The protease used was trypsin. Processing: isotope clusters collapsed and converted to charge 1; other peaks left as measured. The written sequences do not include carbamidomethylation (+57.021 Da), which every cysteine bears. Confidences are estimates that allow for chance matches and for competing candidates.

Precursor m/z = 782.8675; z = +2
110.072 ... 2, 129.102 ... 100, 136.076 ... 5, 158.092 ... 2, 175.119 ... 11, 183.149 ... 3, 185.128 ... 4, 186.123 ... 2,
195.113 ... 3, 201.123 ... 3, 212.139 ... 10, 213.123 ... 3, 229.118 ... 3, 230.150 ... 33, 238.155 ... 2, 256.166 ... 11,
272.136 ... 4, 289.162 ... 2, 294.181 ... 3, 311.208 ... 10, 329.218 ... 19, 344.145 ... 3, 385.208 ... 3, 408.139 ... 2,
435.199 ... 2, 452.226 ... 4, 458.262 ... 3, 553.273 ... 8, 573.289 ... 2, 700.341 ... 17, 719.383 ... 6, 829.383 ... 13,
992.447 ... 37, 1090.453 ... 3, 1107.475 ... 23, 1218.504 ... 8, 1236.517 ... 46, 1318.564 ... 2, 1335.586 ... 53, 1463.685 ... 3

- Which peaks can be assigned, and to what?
  175.119 y1 +R; 289.162 y2 +N; 452.226 y3 +Y; 553.273 y4 +T; 700.341 y5 +F; 829.383 y6 +E; 992.447 y7 +Y; 1107.475 y8 +D; 1236.517 y9 +E; 1335.586 y10 +V; 1463.685 y11 +K; 230.150 b2 +TK; 329.218 b3 +V; 458.262 b4 +E; 573.289 b5 +D; 158.092 y1-NH3; 272.136 y2-NH3; 435.199 y3-NH3; 1090.453 y8-NH3; 1218.504 y9-H2O; 1318.564 y10-NH3; 212.139 b2-H2O; 213.123 b2-NH3; 311.208 b3-H2O; 201.123 internal-VE-CO; 229.118 internal-VE; 344.145 internal-VED; 408.139 internal-EDY; 136.076 imm. Y

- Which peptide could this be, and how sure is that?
  TKVEDYEFTYNR - firm, 99%

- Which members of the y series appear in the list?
  y1, y2, y3, y4, y5, y6, y7, y8, y9, y10 and y11.

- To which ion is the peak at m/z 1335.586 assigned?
  m/z 1335.586 is assigned as y10, that is, the last 10 residues (VEDYEFTYNR), charge 1+.

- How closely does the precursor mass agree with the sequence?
  -0.1 ppm, based on a calculated m/z of 782.8675.

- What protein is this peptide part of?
  N-like protein (A0A2L1K0W3, Spodoptera frugiperda), residues 88 to 99 (other genes whose proteins hold it: 2).